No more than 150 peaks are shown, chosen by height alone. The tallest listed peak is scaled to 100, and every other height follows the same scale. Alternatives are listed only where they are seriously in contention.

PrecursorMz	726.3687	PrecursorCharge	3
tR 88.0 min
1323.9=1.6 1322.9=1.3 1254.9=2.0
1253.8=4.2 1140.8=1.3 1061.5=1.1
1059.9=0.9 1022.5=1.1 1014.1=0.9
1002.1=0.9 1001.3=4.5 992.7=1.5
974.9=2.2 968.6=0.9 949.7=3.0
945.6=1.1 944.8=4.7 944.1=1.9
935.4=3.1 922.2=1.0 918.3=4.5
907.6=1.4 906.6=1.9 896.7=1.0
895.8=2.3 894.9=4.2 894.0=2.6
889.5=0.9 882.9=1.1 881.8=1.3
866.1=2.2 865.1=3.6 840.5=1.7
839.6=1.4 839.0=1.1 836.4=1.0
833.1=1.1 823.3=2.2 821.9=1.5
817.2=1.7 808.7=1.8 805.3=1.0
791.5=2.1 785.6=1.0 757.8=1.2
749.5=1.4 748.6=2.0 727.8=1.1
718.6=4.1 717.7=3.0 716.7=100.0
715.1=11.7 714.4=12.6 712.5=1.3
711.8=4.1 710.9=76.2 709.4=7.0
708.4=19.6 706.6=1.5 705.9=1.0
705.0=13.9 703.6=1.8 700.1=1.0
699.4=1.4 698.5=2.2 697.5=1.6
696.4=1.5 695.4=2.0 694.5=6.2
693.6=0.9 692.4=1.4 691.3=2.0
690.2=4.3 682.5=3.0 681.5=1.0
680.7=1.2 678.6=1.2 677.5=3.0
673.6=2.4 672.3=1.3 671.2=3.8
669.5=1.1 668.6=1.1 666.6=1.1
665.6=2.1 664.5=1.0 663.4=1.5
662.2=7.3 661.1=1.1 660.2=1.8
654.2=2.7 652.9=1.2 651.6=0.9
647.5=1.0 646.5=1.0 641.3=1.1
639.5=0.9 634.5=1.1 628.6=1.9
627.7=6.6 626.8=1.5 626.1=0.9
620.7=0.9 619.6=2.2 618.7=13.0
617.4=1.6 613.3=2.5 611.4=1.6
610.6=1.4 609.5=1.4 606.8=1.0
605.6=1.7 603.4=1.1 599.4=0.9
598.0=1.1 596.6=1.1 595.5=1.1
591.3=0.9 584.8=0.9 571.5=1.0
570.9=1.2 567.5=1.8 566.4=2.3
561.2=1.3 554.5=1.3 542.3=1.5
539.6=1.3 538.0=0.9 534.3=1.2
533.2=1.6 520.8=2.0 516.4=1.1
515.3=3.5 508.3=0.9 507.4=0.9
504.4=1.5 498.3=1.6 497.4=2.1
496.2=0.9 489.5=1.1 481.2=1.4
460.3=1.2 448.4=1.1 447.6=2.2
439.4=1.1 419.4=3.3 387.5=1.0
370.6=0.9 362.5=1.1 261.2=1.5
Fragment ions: none made
Candidate sequences: no peptide assigned

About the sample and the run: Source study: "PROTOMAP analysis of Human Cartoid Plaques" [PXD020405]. Derived from Homo sapiens. Peptides were produced with trypsin as the protease. Fragmentation: CID. Fragments were measured at unit resolution, so match them within 0.5 m/z.